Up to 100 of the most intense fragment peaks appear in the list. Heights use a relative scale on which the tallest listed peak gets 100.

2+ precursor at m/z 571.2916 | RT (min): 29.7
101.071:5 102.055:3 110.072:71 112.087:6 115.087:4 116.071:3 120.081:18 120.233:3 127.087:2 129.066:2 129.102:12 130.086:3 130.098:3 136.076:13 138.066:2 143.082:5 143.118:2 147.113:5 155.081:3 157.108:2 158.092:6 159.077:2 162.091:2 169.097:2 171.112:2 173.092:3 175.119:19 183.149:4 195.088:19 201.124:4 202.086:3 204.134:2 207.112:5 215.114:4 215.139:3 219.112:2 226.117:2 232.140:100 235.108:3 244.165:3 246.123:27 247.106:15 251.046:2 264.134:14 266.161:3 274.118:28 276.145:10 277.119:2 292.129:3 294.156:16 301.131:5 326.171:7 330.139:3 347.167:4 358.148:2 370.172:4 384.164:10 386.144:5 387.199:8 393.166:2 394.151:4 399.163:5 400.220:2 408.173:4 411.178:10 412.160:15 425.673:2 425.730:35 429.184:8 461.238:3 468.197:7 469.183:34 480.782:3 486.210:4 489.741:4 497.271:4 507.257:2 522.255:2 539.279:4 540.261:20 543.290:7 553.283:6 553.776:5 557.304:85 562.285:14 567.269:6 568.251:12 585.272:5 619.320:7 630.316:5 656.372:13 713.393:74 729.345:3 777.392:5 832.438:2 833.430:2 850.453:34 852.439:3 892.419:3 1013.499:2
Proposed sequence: QYHGVPLDGR
Reliability: confident
Other possibilities: none
PTMs: none | Formula: C50H76N16O15 | Theoretical neutral mass: 1140.5676 Da | Mass error: +0.9 ppm | Cleavages seen: 8 of 9 | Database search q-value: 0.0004 | Stretches of unproven order: P6-L7
Peak labels:
m/z 232.140: y2
m/z 557.304: y5
m/z 713.393: y7
m/z 110.072: imm H
m/z 425.730: y8 2+
m/z 469.183: b4-NH3
m/z 850.453: y8
m/z 274.118: b2-H2O
m/z 195.088: int HG
m/z 175.119: y1
m/z 294.156: int HGV
m/z 412.160: b3-NH3
m/z 264.134: a2
m/z 562.285: precursor-H2O 2+
m/z 656.372: y6
m/z 136.076: imm Y
m/z 568.251: b5-NH3
m/z 411.178: b3-H2O
m/z 429.184: b3
m/z 468.197: b4-H2O
m/z 326.171: int PLD
m/z 567.269: b5-H2O
m/z 158.092: y1-NH3
m/z 112.087: imm R-NH3
m/z 101.071: a1
m/z 301.131: int YH
m/z 585.272: b5
m/z 215.114: y2-NH3
m/z 486.210: b4
m/z 347.167: y3
m/z 292.129: b2
m/z 330.139: y3-NH3
m/z 832.438: y8-H2O
m/z 157.108: y1-H2O
m/z 358.148: int YHG
m/z 507.257: y9 2+
m/z 833.430: y8-NH3

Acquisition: The material is from Drosophila melanogaster. Digested with trypsin. The spectra come from Q Exactive, and fragmentation was by HCD.